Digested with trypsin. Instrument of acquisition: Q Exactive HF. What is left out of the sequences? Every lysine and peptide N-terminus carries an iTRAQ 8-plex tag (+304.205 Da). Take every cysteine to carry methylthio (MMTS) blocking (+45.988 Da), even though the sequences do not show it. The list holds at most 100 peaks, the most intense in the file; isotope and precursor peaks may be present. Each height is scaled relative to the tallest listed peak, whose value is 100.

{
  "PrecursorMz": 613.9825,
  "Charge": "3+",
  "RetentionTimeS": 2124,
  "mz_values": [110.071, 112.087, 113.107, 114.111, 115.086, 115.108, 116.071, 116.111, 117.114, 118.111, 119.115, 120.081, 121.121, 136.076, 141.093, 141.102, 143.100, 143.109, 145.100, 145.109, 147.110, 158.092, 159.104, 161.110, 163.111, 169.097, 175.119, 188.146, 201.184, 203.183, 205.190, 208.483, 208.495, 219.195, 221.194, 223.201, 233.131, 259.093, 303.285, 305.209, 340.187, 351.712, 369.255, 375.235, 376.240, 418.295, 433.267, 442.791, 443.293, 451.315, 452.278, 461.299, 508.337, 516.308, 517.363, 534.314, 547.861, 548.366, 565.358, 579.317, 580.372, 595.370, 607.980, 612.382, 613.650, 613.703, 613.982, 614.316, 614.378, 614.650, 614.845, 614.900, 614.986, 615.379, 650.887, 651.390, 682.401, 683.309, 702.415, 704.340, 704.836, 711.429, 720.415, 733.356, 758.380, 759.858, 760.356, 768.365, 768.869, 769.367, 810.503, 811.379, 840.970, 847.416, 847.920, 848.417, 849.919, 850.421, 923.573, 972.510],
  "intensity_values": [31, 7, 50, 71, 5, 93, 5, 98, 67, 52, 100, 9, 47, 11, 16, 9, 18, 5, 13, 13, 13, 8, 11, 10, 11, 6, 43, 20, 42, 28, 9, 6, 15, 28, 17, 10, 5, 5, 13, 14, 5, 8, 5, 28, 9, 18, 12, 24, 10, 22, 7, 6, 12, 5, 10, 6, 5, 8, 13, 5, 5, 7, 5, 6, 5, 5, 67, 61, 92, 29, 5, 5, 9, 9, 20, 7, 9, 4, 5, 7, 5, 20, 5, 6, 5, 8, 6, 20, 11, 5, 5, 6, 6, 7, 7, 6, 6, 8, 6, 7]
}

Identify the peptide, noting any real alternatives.
QTCPATLREDSLR
Match probability: 99%
Competing matches: none close

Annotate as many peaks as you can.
[(112.087, "immonium R-17"), (113.107, "reporter ion"), (114.111, "reporter ion"), (115.108, "reporter ion"), (116.111, "reporter ion"), (117.114, "reporter ion"), (118.111, "reporter ion"), (119.115, "reporter ion"), (121.121, "reporter ion"), (158.092, "y1-17"), (175.119, "y1"), (305.209, "whole tag"), (375.235, "y3"), (376.240, "y3 13C"), (433.267, "b1"), (516.308, "b2-18"), (534.314, "b2"), (579.317, "y10^2+"), (607.980, "p-18^3+"), (613.982, "p^3+"), (614.316, "p^3+ 13C"), (614.650, "p^3+ 13C2"), (614.986, "p^3+ 13C3"), (683.309, "b3"), (704.340, "y12^2+"), (704.836, "y12^2+ 13C"), (733.356, "b10^2+"), (758.380, "y6-17"), (768.365, "b11-17^2+"), (768.869, "b11-17^2+ 13C"), (769.367, "b11-17^2+ 13C2"), (972.510, "y8-17")]